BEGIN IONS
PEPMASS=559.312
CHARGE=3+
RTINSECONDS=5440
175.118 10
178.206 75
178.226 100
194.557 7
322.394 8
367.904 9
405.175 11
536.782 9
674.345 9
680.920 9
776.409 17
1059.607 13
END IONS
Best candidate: FEQIVGILDK(gg)MIR (90%)
Mods: a diglycine remnant of ubiquitin on K10 | Molecular formula: C75H126N20O21S | Monoisotopic mass: 1674.9127 Da | Intensity explained: 22% | Cleavages seen: 5 of 12 | From protein: Ephrin type-A receptor 7 (EPHA7, Q15375) | Location: 883-895 | Organism: Homo sapiens | Observed mass: 1674.914 Da | Order not shown by the fragments: F1-Q3, I4-V5, D9-I12
Ions assigned: {"y1": 175.12, "y5": 776.41, "y8": 1059.61, "b3": 405.18, "b6": 674.35}

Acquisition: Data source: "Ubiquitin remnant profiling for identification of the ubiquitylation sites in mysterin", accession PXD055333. organism=Homo sapiens. The protease used was trypsin. The spectra come from Orbitrap Fusion Lumos, and fragmentation was by HCD.